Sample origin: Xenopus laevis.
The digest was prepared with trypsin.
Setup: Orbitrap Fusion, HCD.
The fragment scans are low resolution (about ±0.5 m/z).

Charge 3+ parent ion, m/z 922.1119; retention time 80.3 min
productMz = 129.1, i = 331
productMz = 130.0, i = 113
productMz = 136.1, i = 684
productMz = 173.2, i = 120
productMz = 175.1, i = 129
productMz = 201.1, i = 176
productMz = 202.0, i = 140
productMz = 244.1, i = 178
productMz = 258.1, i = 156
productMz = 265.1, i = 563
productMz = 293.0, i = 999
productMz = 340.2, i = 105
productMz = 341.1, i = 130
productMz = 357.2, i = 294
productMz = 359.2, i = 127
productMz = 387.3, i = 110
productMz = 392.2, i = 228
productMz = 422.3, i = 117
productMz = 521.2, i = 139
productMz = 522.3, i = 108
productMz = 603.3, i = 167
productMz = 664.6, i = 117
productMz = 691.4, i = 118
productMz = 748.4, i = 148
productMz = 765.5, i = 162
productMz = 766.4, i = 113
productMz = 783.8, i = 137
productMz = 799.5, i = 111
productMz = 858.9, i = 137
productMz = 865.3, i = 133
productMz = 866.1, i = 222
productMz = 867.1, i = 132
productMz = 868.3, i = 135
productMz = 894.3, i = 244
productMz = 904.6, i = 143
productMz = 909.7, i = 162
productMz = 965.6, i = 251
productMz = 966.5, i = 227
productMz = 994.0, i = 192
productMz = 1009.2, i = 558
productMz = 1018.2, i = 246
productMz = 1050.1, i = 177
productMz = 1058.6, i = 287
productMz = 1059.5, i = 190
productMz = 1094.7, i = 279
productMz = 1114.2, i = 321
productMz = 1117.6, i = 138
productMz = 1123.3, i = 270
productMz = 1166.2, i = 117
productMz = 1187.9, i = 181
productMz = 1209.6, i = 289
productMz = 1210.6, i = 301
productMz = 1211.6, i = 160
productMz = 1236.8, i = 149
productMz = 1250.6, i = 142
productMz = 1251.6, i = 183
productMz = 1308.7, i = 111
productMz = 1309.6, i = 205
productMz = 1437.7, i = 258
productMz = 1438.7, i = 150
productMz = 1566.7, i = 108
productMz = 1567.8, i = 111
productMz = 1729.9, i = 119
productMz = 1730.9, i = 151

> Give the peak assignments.
- immonium Y, 136.1
- y1, 175.1
- y4++, 258.1
- a2, 265.1
- b2, 293.0
- y3, 387.3
- b3, 392.2
- b4, 521.2
- b11++, 664.6
- b6, 748.4
- y6, 765.5
- y13++, 783.8
- y14++, 865.3
- y8, 965.6
- y17++, 1009.2
- y18++, 1058.6
- y9, 1094.7
- y10, 1209.6
- y21++, 1236.8
- y11, 1308.7
- b11-H2O, 1309.6
- y12, 1437.7
- y12 isotope, 1438.7
- y13, 1566.7
- y13 isotope, 1567.8
- y14, 1729.9
- y14 isotope, 1730.9

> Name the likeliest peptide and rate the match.
YEVEQVSSIYEEVDEAEYSKLVR (confident, 99%)

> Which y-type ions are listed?
y1, y3, y4, y6, y8, y9, y10, y11, y12, y13, y14, y17, y18 and y21.

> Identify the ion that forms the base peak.
The peak at m/z 293.0 is assigned to b2, which represents the first 2 residues (YE), charge 1+.

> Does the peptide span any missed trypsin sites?
1, namely after K20.

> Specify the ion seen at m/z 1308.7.
Peak m/z 1308.7 -> y11: the last 11 residues (VDEAEYSKLVR), charge 1+.